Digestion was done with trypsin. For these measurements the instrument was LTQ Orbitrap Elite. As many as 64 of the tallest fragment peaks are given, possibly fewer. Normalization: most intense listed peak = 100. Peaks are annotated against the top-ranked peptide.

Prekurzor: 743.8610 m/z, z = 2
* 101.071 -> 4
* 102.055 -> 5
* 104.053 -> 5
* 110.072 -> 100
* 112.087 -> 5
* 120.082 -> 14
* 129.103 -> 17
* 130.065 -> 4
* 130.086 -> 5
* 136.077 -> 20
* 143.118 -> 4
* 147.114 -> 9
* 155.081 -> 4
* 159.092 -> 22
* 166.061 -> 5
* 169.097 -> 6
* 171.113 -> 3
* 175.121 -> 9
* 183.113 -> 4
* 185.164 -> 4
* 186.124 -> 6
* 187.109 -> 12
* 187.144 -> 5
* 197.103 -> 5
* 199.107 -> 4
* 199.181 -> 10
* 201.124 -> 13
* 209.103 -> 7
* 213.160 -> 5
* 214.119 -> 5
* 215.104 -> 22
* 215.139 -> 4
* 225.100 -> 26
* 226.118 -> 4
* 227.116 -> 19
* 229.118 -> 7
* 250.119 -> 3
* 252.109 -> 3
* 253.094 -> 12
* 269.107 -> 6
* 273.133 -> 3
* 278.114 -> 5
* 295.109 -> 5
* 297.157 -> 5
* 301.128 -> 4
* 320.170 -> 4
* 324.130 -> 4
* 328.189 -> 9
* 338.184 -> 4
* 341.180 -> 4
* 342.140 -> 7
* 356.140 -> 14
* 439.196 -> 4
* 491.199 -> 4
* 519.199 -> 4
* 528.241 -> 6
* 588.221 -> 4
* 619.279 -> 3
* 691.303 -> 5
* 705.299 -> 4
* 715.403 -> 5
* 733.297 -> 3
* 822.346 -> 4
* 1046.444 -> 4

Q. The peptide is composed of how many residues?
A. It has 13 residues.

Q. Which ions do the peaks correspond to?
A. y2 = 227.116 | y3 = 342.140 | y5 = 528.241 | y6 = 691.303 | y7 = 822.346 | y9 = 1046.444 | b2 = 215.104 | b3 = 328.189 | y2-H2O = 209.103 | y3-H2O = 324.130 | a2 = 187.109 | int ISH-H2O = 320.170 | int ISH = 338.184 | int SHM = 356.140 | int SVDH = 439.196 | immonium M = 104.053 | immonium H = 110.072 | immonium Y = 136.077

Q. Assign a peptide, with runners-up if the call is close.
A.
1) VDLISHMYSVDHA (0.99)

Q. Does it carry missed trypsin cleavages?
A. None.